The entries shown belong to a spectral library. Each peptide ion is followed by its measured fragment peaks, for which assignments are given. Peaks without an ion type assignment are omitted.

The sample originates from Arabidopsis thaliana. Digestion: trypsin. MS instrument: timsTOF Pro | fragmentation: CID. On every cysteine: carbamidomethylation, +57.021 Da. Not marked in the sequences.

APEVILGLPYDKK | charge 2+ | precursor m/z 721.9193
257.199 4 y2-H2O
284.203 4 internal ILG
298.144 14 b3
369.219 11 a4
376.157 19 internal PYD
397.214 17 b4
439.258 8 internal PEVI
504.255 5 internal PYDK
510.298 10 b5
553.303 5 y4
623.394 5 b6
650.361 46 y5
680.406 12 b7
686.408 11 y12++
686.904 17 y12++ iso1
713.422 6 precursor-NH3++
793.489 7 b8
820.471 31 y7
933.560 40 y8
1046.631 22 y9
1053.614 6 b10
1442.848 100 precursor
Conf.: almost certain, 99%

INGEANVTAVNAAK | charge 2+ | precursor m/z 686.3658
397.183 35 b4-NH3
403.231 26 y4
414.203 20 b4
468.217 17 b5-NH3
502.301 28 y5
564.287 11 y12-NH3++
573.345 37 y6
620.831 13 y13-H2O++
674.392 100 y7
677.366 20 precursor-H2O++
681.330 10 b7-NH3
698.356 16 b7
773.464 40 y8
782.378 10 b8-NH3
887.513 29 y9
958.541 23 y10
1144.590 21 y12
Conf.: almost certain, 99%

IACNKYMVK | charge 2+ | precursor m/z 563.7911
246.186 5 y2
403.180 9 internal CNK
423.215 4 internal KYM
522.278 6 y4-H2O
540.293 26 y4
566.244 10 internal CNKY
668.393 14 y5
750.371 19 b6
782.435 26 y6
881.408 10 b7
925.441 14 y7-NH3
942.465 58 y7
980.490 10 b8
1013.506 100 y8
1126.592 81 precursor
Conf.: almost certain, 99%